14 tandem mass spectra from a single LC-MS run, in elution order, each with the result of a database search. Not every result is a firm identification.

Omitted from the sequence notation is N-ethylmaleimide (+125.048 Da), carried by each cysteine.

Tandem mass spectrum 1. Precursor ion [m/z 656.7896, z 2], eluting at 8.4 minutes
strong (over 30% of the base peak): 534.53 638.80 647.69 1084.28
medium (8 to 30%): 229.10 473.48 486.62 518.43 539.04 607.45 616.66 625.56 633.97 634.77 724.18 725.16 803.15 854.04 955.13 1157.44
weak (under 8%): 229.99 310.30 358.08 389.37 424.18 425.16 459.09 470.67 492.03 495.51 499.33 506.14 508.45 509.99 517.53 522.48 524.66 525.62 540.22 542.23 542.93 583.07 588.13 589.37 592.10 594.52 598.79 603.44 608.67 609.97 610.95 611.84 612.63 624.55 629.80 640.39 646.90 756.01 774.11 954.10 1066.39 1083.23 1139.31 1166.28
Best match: VEETENADNYK via the M+1 peak
Match confidence: moderate
Alternatives: VEETEN[+0.9840]ADNYK, very low
A deamidated peptide is hard to tell from a heavier isotope of the unmodified one.
Ions assigned under the best match: 424.18 (y3 +NYK); 539.04 (y4 +D); 724.18 (y6 +NA); 1083.23 (y9 +ETE); 542.23 (y9++); 229.10 (b2 +VE); 358.08 (b3 +E); 459.09 (b4 +T); 588.13 (b5 +E); 592.10 (y5-H2O); 1066.39 (y9-NH3)

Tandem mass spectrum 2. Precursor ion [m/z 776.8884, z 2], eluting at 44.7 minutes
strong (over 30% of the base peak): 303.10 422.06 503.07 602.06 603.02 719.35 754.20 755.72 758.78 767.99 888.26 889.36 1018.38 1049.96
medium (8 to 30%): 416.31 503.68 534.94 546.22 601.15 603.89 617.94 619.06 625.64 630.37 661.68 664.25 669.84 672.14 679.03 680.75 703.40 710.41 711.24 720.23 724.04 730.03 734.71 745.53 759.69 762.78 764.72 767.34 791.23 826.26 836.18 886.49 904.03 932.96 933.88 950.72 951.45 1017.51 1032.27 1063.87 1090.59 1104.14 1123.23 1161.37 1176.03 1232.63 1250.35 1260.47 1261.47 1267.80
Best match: YEELEGTQVSIAGR via the M+1 peak
Match confidence: very high
Ions assigned: 303.10 (y3 +AGR); 503.07 (y5 +SI); 602.06 (y6 +V); 888.26 (y9 +GTQ); 1017.51 (y10 +E); 630.37 (y12++ +EL); 422.06 (b3 +YEE); 664.25 (b5 +LE); 416.31 (y4 or y8++); 767.34 (precursor-H2O++)

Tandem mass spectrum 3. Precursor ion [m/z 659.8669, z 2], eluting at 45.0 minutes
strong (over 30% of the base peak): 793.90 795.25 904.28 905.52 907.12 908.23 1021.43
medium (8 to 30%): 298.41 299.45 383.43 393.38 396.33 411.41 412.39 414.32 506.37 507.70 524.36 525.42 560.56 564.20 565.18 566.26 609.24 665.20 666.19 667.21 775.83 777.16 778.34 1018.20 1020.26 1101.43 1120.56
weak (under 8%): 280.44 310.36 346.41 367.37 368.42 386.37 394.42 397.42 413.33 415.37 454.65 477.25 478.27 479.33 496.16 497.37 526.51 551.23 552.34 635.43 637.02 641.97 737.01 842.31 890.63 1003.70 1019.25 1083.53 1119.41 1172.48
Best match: TPVLIQ[+0.9840]TSMGAAK via the M+1 peak
Match confidence: moderate
Ions assigned: 477.25 (y5); 564.20 (y6 +S); 665.20 (y7 +T); 793.90 (y8 +Q[+0.9840]); 907.12 (y9 +I); 1020.26 (y10 +L); 1119.41 (y11 +V); 560.56 (y11++); 524.36 (b5); 777.16 (y8-NH3); 1101.43 (y11-H2O); 506.37 (b5-H2O); 635.43 (b6-H2O); 1083.53 (b11-NH3); 496.16 (a5); 778.34 (y8-NH3 13C)

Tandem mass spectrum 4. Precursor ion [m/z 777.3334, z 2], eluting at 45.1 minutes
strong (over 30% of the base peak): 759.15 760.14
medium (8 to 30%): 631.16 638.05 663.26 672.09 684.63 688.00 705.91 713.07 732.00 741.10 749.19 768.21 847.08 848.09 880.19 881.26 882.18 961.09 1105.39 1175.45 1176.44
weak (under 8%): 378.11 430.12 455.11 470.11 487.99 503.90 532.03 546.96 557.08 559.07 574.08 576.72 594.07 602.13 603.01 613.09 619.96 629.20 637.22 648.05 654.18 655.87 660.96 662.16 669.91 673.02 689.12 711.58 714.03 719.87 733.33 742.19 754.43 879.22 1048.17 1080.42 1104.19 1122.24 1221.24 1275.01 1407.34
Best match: YDVAGSLCENN[+0.9840]DK
Match confidence: very low
Alternatives: YDVAGSLCEN[+0.9840]NDK, very low
Ions assigned under the best match: 619.96 (y5); 848.09 (y6 +C); 961.09 (y7 +L); 1048.17 (y8 +S); 1105.39 (y9 +G); 1176.44 (y10 +A); 638.05 (y11++ +V); 378.11 (b3 +YDV); 1407.34 (b12); 602.13 (y5-H2O); 603.01 (y5-NH3); 487.99 (b5-H2O); 688.00 (b7-H2O); 768.21 (precursor-H2O++)

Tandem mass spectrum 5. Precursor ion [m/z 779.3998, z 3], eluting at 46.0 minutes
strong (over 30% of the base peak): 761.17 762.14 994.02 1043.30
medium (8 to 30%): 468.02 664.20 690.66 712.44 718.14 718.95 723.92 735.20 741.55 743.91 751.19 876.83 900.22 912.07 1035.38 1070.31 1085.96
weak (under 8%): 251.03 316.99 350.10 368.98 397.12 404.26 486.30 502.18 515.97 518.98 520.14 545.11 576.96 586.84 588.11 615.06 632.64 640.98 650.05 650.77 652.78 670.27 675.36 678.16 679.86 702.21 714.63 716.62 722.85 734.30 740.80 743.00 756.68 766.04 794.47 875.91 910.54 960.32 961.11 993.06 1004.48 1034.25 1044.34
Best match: LHVYAGPEHAQQAQKPEALTF via the M+1 peak
Match confidence: high
Ions assigned: 735.20 (y13++); 876.83 (y16++ +GPE); 912.07 (y17++ +A); 1043.30 (y19++ +VY); 741.55 (y20+++ +H); 251.03 (b2 +LH); 350.10 (b3 +V); 766.04 (b14++); 1035.38 (b19++); 690.66 (b19+++); 1085.96 (b20++ +T)

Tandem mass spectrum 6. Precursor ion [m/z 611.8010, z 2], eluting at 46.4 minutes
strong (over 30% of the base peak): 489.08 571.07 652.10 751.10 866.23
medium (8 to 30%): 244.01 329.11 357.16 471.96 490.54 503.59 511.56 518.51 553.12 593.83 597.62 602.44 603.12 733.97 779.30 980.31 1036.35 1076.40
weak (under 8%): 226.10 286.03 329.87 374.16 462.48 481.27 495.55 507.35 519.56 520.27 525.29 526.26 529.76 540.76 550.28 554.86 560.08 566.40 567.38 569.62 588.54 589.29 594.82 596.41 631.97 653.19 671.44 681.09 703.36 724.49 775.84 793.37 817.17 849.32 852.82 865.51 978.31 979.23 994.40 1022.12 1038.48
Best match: DAGLDVYN[+0.9840]QVK
Match confidence: high
Ions assigned: 374.16 (y3 +QVK); 489.08 (y4 +N[+0.9840]); 652.10 (y5 +Y); 751.10 (y6 +V); 866.23 (y7 +D); 979.23 (y8 +L); 490.54 (y8++); 1036.35 (y9 +G); 518.51 (y9++); 244.01 (b3 +DAG); 471.96 (b5 +LD); 571.07 (b6 +V); 733.97 (b7 +Y); 1076.40 (b10 +N[+0.9840]QV); 553.12 (b6-H2O); 329.11 (a4); 357.16 (b4 or y3-NH3); 602.44 (precursor-H2O++); 653.19 (y5 13C)

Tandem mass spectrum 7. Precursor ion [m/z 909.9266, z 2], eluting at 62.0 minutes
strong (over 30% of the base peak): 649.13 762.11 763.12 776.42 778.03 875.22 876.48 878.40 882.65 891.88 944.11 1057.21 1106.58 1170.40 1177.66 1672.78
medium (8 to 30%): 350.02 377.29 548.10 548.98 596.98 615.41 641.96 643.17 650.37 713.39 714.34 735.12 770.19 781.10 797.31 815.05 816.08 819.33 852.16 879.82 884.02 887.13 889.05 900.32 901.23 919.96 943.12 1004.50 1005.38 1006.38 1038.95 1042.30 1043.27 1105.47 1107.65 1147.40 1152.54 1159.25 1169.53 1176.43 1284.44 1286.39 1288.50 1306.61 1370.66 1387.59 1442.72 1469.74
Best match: YGEYEATELLTGN[+0.9840]TEK
Match confidence: moderate
Alternatives: YGEYEATELLTGNTEK via the M+1 peak, very low
A deamidated peptide is hard to tell from a heavier isotope of the unmodified one.
Ions assigned under the best match: 377.29 (y3 +TEK); 876.48 (y8); 1106.58 (y10 +TE); 1177.66 (y11 +A); 1306.61 (y12 +E); 1469.74 (y13 +Y); 350.02 (b3 +YGE); 713.39 (b6 +YEA); 1169.53 (b10); 1442.72 (b13 +TGN[+0.9840]); 1672.78 (b15 +TE); 1107.65 (y10 13C)

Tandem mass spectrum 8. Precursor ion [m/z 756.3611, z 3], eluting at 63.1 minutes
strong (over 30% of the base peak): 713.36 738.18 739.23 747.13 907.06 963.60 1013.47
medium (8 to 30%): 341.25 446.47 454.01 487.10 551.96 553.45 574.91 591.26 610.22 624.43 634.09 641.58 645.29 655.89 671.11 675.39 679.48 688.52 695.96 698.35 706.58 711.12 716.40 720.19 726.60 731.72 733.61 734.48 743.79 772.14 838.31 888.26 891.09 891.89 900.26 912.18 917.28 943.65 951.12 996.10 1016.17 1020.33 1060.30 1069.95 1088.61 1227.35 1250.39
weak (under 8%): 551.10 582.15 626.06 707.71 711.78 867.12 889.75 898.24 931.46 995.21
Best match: GAIVIPHLGASTEESEDNCAK via the M+1 peak
Match confidence: very high
Ions assigned: 675.39 (y5); 1020.33 (y8 +ESE); 1250.39 (y10 +TE); 626.06 (y10++); 733.61 (y13++ +GAS); 907.06 (y16++ +PHL); 963.60 (y17++ +I); 1069.95 (y19++ +IV); 713.36 (y19+++); 341.25 (b4); 679.48 (b14-H2O++); 1016.17 (b19-H2O++); 688.52 (b14++ or b7)

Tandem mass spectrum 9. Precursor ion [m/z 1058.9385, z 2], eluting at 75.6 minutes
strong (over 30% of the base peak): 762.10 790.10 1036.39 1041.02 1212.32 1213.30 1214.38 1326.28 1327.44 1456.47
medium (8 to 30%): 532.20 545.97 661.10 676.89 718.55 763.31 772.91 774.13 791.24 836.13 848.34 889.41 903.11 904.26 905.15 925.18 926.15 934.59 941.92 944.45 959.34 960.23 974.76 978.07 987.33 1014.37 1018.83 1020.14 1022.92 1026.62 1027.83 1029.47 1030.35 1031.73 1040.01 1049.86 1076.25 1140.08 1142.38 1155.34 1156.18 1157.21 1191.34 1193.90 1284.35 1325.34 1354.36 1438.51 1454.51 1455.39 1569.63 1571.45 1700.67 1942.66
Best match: IDDAMDELGDDYTEDEIR via the M+2 peak
Match confidence: very high
Ions assigned: 532.20 (y4); 762.10 (y6 +TE); 925.18 (y7 +Y); 1155.34 (y9 +DD); 1212.32 (y10 +G); 1325.34 (y11 +L); 1454.51 (y12 +E); 545.97 (b5); 790.10 (b7 +DE); 903.11 (b8 +L); 960.23 (b9 +G); 661.10 (b6 or y5); 791.24 (b7 13C)

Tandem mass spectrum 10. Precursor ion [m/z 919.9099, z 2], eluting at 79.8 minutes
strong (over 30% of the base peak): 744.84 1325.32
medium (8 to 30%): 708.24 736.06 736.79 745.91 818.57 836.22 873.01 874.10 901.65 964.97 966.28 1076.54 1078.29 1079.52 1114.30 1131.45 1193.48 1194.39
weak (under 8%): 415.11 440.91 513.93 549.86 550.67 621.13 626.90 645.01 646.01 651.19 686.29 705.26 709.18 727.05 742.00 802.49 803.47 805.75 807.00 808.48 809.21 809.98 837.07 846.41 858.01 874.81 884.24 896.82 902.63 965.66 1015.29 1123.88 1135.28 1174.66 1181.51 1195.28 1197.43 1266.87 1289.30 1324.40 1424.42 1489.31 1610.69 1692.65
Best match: VEGEVMDIEQGTCFR via the M+1 peak
Match confidence: moderate
Alternatives: VEGEVMDIEQ[+0.9840]GTCFR, very low
A deamidated peptide is hard to tell from a heavier isotope of the unmodified one.
Ions assigned under the best match: 651.19 (y4); 708.24 (y5 +G); 836.22 (y6 +Q); 1078.29 (y8 +IE); 1193.48 (y9 +D); 1324.40 (y10 +M); 415.11 (b4); 513.93 (b5 +V); 645.01 (b6 +M); 873.01 (b8 +DI); 709.18 (y5 13C); 837.07 (y6 13C)

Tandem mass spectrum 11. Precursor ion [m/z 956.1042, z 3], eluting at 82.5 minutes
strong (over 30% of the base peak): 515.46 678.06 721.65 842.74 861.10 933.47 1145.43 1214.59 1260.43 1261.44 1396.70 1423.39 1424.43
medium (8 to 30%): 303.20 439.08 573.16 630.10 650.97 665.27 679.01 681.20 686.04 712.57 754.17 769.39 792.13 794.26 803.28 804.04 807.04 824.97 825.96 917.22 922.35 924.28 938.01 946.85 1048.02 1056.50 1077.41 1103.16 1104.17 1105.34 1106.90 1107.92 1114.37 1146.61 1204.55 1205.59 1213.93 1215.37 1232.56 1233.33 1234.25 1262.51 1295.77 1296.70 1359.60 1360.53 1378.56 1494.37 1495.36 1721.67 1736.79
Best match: ALAHSTMISSDVSAAYDPMYTDVYEK via the M+1 peak
Match confidence: very high
Ions assigned: 439.08 (y3 +YEK); 754.17 (y6 +TDV); 917.22 (y7 +Y); 1145.43 (y9 +PM); 573.16 (y9++); 1260.43 (y10 +D); 1423.39 (y11 +Y); 1494.37 (y12 +A); 933.47 (y16++); 1077.41 (y19++ +ISS); 1114.37 (b11); 650.97 (b13++ +VS); 686.04 (b14++ +A); 721.65 (b15++ +A); 803.28 (b16++ +Y); 861.10 (b17++ +D); 1056.50 (b20++ +PMY); 1106.90 (b21++ +T); 1213.93 (b23++ +DV); 1295.77 (b24++ +Y); 1360.53 (b25++ +E); 794.26 (b16-H2O++); 1146.61 (y9 13C)

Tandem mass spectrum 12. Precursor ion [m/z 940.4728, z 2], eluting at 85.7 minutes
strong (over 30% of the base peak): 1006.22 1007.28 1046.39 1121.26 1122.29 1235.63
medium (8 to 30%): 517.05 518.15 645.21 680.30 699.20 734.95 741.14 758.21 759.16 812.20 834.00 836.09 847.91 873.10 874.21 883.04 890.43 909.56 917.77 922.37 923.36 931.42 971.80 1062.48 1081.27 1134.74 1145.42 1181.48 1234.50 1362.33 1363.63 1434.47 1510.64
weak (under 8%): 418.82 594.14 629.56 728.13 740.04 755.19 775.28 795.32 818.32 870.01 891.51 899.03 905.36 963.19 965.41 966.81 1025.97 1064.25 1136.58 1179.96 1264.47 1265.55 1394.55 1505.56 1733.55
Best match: GQALFQIDPTQYAAAER via the M+1 peak
Match confidence: high
Ions assigned: 680.30 (y6); 1006.22 (y9 +PTQ); 1121.26 (y10 +D); 1234.50 (y11 +I); 755.19 (y13++ +FQ); 812.20 (y14++ +L); 645.21 (b6); 758.21 (b7 +I); 873.10 (b8 +D); 740.04 (b7-H2O); 741.14 (b7-NH3); 1181.48 (b11-H2O); 517.05 (y5 or b5); 1362.33 (y12 or b12); 874.21 (b8 13C)

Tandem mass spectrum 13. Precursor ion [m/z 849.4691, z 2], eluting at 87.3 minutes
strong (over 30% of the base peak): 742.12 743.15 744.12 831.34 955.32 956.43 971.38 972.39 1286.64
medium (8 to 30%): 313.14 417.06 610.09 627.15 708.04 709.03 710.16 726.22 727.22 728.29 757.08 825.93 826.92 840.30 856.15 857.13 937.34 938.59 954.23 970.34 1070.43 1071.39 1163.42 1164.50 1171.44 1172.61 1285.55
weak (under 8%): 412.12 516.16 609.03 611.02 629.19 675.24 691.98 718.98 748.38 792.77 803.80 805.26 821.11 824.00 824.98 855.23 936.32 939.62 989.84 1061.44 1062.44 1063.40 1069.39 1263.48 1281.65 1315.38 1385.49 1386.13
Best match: IAQVN[+0.9840]TVDIPEVLER via the M+1 peak
Match confidence: low
Alternatives: IAQVNTVDIPEVLER via the M+2 peak, low
A deamidated peptide is hard to tell from a heavier isotope of the unmodified one.
Ions assigned under the best match: 417.06 (y3 +LER); 516.16 (y4 +V); 742.12 (y6 +PE); 855.23 (y7 +I); 970.34 (y8 +D); 1069.39 (y9 +V); 1285.55 (y11 +N[+0.9840]T); 757.08 (y13++ +QV); 313.14 (b3 +IAQ); 412.12 (b4 +V); 727.22 (b7 +N[+0.9840]TV); 955.32 (b9 +DI); 627.15 (y5-H2O); 610.09 (b6-H2O); 937.34 (b9-H2O); 1163.42 (b11-H2O); 1164.50 (b11-NH3); 1263.48 (b12-NH3); 728.29 (b7 13C); 956.43 (b9 13C)

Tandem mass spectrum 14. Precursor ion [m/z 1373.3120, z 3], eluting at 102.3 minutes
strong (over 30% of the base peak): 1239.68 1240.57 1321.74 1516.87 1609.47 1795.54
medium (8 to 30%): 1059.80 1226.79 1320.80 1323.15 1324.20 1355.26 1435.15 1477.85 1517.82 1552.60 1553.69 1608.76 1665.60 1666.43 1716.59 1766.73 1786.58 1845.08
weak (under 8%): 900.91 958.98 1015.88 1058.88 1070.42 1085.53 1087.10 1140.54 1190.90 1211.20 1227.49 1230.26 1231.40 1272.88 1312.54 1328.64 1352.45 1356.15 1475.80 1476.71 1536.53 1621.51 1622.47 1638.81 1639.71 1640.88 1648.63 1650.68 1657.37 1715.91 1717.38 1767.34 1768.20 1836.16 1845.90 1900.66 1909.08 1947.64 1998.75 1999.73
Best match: ASAAQVGTTLNAYN[+0.9840]IYPTYSLDTSYGSHVTMYEPSSQK via the M+1 peak
Match confidence: high
Ions assigned: 1070.42 (y9); 958.98 (y17++); 1058.88 (y19++ +SL); 1140.54 (y20++ +Y); 1239.68 (y22++ +PT); 1435.15 (y25++ +N[+0.9840]IY); 1516.87 (y26++ +Y); 1552.60 (y27++ +A); 1609.47 (y28++ +N); 1665.60 (y29++ +L); 1716.59 (y30++ +T); 1766.73 (y31++ +T); 1795.54 (y32++ +G); 1845.08 (y33++ +V); 1909.08 (y34++ +Q); 1085.53 (b12); 1639.71 (b16); 1786.58 (b33++ or y32-H2O++); 1640.88 (b16 13C)

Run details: Digestion: trypsin. The fragmentation method was CID, and the measurements were made on Orbitrap Fusion Lumos. Fragment masses are of low resolution, good to about 0.5 m/z.